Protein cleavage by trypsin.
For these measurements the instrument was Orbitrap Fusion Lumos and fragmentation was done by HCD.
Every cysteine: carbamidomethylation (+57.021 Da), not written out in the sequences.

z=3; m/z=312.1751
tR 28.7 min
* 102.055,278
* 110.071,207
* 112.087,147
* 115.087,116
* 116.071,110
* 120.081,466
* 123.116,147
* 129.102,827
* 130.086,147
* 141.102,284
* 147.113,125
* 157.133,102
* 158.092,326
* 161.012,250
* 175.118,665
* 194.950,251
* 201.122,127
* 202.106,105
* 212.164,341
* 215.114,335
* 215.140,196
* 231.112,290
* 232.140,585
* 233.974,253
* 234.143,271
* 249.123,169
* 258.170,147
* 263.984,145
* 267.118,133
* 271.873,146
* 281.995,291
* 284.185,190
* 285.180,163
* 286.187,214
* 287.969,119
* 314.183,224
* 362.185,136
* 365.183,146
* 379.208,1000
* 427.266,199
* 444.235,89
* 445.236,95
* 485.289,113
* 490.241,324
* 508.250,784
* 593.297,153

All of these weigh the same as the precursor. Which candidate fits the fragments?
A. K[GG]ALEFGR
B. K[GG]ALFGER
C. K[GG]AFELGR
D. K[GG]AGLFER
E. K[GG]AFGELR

A, K[GG]ALEFGR.

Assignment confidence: 99%
Explained peaks:
102.055: imm(E)
112.087: imm(R-17)
120.081: imm(F)
158.092: y1-17
175.118: y1
215.114: y2-17
232.140: y2
286.187: a2
314.183: b2
362.185: y3-17
379.208: y3
427.266: b3
490.241: y4-18
508.250: y4